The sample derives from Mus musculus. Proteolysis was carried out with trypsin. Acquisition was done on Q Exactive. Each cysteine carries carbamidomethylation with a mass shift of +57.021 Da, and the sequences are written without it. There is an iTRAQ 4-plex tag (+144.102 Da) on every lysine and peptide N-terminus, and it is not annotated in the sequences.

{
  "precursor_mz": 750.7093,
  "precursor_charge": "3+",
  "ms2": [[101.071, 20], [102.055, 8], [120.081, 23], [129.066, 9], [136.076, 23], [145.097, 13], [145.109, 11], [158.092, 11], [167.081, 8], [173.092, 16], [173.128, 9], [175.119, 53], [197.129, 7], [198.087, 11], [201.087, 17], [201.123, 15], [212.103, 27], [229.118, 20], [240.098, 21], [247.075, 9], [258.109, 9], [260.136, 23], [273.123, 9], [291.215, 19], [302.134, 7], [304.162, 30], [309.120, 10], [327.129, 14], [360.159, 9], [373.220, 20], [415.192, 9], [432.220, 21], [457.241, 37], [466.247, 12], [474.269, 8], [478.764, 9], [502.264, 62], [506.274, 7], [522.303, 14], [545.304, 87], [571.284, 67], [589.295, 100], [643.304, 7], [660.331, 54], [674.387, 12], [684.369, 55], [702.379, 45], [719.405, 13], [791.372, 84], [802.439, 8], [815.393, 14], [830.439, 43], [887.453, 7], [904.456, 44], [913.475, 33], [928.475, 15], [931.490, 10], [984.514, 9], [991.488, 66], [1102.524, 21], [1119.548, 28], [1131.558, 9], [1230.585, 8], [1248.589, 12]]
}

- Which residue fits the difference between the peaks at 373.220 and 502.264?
  gap=129.044; residue=glutamate (E); residue mass=129.043

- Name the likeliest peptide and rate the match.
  {"DLESLQTAEQSLMDLQER": "very strong"}

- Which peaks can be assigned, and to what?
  {"175.119": "y1", "304.162": "y2", "432.220": "y3", "545.304": "y4", "660.331": "y5", "791.372": "y6", "904.456": "y7", "991.488": "y8", "1119.548": "y9", "1248.589": "y10", "260.136": "b1", "373.220": "b2", "502.264": "b3", "589.295": "b4", "702.379": "b5", "830.439": "b6", "931.490": "b7", "1131.558": "b9", "158.092": "y1-NH3", "415.192": "y3-NH3", "643.304": "y5-NH3", "1102.524": "y9-NH3", "1230.585": "y10-H2O", "571.284": "b4-H2O", "684.369": "b5-H2O", "913.475": "b7-H2O", "984.514": "b8-H2O", "474.269": "a3", "674.387": "a5", "802.439": "a6", "145.097": "int. TA-CO", "173.092": "int. TA", "173.128": "int. SL-CO", "201.087": "int. AE", "201.123": "int. SL", "229.118": "int. DL", "240.098": "int. EQ-H2O", "247.075": "int. MD", "258.109": "int. EQ", "302.134": "int. TAE", "360.159": "int. LMD", "101.071": "imm(Q)", "102.055": "imm(E)", "145.109": "cleaved tag"}